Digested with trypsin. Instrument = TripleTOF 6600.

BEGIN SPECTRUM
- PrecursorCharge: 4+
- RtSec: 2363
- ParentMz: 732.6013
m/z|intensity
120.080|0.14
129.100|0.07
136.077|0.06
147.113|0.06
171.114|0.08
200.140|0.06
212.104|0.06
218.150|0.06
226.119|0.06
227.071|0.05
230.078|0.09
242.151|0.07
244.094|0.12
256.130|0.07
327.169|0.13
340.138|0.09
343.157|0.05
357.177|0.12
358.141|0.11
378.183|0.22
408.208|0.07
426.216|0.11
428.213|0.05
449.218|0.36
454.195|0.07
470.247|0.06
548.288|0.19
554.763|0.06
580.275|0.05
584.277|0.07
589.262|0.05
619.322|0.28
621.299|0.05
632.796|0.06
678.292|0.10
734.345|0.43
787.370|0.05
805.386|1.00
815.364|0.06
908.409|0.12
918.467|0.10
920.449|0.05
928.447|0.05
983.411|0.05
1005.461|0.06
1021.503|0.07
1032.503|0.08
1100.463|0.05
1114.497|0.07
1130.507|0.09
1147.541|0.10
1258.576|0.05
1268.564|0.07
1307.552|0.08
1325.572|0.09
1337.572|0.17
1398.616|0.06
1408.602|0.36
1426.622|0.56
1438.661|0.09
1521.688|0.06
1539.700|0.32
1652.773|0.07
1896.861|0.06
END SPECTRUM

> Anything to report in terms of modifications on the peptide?
Yes, namely carbamidomethylation on C8, carbamidomethylation on C12 and carbamidomethylation on C26.

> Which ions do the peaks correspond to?
147.11 → y1
218.15 → y2
378.18 → y3
449.22 → y4
548.29 → y5
619.32 → y6
734.35 → y7
805.39 → y8
918.47 → y9
1032.50 → y10
1147.54 → y11
256.13 → b3
327.17 → b4
908.41 → b9
1021.50 → b10
554.76 → b11^2
1268.56 → b12
678.29 → b13^2
1426.62 → b14
1539.70 → b15
1652.77 → b16
1005.46 → b19^2
200.14 → y2-H2O
787.37 → y8-H2O
1130.51 → y11-NH3
1258.58 → y12-NH3
1337.57 → b13-H2O
1408.60 → b14-H2O
1521.69 → b15-H2O
171.11 → a2
1398.62 → a14
226.12 → internal-PGA
230.08 → internal-DN
242.15 → internal-LQ
244.09 → internal-QD
357.18 → internal-LQD

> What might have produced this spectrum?
TPGAVNAC(cam)HLSC(cam)SALLQDNIADAVAC(cam)AK, 99%

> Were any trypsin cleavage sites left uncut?
Zero.

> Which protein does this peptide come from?
Lysozyme C (LYZ, P61626, Homo sapiens), residues 88 to 115.

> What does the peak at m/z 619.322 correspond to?
At m/z 619.322 the ion is y6, which denotes the last 6 residues (AVACAK), charge 1+.